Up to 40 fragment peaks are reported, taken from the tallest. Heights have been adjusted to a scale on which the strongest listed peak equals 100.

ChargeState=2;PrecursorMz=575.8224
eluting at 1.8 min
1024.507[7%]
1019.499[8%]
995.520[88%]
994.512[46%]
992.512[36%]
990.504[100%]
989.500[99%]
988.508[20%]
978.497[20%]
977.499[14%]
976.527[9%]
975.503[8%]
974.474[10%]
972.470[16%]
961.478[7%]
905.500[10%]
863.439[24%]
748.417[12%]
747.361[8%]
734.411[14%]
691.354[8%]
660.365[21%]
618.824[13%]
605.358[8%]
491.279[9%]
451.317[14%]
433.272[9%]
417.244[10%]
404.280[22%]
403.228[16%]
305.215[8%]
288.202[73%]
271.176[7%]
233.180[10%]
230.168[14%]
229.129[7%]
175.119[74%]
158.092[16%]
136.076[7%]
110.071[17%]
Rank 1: (+304.21)-ADEATLAR
Confidence in the match: fair, 70%
Precursor neutral mass: 1149.630 Da
Fragment annotation: 158.09 [y1-NH3], 175.12 [y1], 229.13 [y2-NH3], 305.22 [intact tag], 491.28 [b2], 660.37 [y6], 691.35 [b4], 905.50 [b6], 976.53 [b7]

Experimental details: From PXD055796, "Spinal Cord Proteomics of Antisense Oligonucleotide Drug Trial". Source species: Homo sapiens. Experimental condition: run type: fraction series; material: spinal cord tissue; extract: high-pH reversed-phase peptide fraction; fraction: 43. Digested with trypsin. The spectra come from Orbitrap Astral, and fragmentation was by HCD.